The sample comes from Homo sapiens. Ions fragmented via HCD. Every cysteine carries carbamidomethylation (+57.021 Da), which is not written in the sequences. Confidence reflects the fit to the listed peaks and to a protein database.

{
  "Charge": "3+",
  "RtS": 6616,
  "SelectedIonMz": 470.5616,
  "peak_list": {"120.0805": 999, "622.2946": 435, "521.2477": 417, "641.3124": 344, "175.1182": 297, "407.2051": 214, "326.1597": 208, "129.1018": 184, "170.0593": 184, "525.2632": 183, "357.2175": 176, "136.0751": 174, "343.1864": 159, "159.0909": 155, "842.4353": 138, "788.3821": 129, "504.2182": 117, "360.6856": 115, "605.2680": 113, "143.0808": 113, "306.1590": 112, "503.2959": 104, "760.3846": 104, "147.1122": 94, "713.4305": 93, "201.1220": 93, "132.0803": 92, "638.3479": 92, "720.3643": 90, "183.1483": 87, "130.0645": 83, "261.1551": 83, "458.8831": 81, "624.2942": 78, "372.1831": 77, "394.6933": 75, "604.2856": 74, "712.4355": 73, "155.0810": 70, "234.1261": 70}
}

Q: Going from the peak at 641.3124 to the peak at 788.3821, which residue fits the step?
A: Taking the difference yields 147.0697, in agreement with phenylalanine (F), residue mass 147.0684.

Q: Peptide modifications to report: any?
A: Nope.

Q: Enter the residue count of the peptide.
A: The peptide is 12 residues long.

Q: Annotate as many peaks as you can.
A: 120.08: F immonium, 155.08: int(PG), 159.09: W immonium, 175.12: y1, 306.16: y2, 326.16: b2-NH3, 343.19: b2, 394.69: b7++, 407.21: y3, 504.22: y4-NH3, 521.25: y4, 604.29: y5-H2O, 605.27: y5-NH3, 622.29: y5, 641.31: b6, 760.38: a7, 788.38: b7

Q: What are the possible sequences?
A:
1. WRPGSGFTNTMR 99%

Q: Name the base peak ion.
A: Ion F immonium is the peak at m/z 120.0805: the immonium ion of phenylalanine.

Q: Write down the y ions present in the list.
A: y1, y2, y3, y4 and y5.

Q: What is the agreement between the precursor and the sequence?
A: The theoretical m/z is 470.5629, which gives an error of -2.9 ppm.